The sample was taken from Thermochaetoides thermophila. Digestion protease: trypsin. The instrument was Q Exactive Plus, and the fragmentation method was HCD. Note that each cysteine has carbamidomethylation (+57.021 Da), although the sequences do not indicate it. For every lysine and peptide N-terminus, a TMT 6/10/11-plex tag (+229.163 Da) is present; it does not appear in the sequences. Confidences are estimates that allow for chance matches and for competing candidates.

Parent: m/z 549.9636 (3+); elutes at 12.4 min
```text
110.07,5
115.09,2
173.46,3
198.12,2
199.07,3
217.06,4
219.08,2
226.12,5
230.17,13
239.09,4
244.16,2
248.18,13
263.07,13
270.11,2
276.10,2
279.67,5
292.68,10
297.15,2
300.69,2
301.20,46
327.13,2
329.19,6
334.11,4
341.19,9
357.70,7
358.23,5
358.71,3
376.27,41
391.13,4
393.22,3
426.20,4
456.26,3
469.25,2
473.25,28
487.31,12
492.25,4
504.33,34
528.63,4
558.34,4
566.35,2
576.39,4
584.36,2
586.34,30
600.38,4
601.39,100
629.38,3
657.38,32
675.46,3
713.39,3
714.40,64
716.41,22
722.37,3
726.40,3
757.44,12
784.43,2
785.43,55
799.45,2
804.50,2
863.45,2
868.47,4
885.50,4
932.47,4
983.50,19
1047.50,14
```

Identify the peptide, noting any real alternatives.
QDIAGAM[Oxidation]DPQK (confident)

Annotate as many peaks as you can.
[(376.27, "y1"), (504.33, "y2"), (601.39, "y3"), (301.20, "y3^2"), (716.41, "y4"), (358.71, "y4^2"), (863.45, "y5"), (358.23, "b1"), (473.25, "b2"), (586.34, "b3"), (657.38, "b4"), (714.40, "b5"), (785.43, "b6"), (932.47, "b7"), (1047.50, "b8"), (487.31, "y2-17"), (244.16, "y2-17^2"), (584.36, "y3-17"), (292.68, "y3-17^2"), (799.45, "y5-64"), (868.47, "b7-64"), (983.50, "b8-64"), (558.34, "a3"), (629.38, "a4"), (757.44, "a6"), (528.63, "prec-64^3"), (198.12, "PQ-28 internal"), (219.08, "AM[Oxidation] internal"), (226.12, "PQ internal"), (263.07, "M[Oxidation]D internal"), (276.10, "GAM[Oxidation] internal"), (334.11, "AM[Oxidation]D internal"), (391.13, "GAM[Oxidation]D internal"), (230.17, "intact tag")]